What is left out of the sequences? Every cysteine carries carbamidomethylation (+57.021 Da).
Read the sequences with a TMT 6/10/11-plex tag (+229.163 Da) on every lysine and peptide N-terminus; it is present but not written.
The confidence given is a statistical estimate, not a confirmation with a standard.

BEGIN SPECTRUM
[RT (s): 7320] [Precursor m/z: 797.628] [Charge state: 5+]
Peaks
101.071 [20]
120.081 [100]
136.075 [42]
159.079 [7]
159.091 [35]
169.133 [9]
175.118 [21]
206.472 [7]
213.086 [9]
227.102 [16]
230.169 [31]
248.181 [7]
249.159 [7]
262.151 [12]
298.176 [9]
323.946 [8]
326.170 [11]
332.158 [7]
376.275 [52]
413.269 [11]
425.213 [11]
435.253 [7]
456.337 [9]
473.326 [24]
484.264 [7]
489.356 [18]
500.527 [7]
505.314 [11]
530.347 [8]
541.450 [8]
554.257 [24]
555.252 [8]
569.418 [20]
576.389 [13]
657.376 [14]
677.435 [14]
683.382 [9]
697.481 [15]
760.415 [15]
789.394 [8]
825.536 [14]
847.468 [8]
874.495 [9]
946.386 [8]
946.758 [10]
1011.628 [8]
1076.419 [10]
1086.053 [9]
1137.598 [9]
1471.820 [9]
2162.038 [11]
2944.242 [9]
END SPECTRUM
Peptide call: LLLQQVSLPEVPGEYSMSVTGEGCVYLQTSLK (90%)
Formula: C172[13C]8H293N39[15N]2O55S2 | Intensity explained: 35% | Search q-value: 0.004
Fragment annotation: {"y1": 376.275, "immonium Y": 136.075, "cleaved tag": 230.169, "b3": 569.418, "immonium Q": 101.071, "y2": 489.356, "b4": 697.481, "y4": 677.435, "b5": 825.536, "y3": 576.389, "int(PEV)": 326.170, "b2": 456.337, "int(SLP)": 298.176, "b7": 1011.628}

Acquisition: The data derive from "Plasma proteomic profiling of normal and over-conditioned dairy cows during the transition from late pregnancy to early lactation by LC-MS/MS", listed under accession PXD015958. The sample material stems from Bos taurus. Sample conditions: strain: Holstein; material: blood plasma. Enzyme used for proteolysis: trypsin. The mass spectrometer was Q Exactive Plus.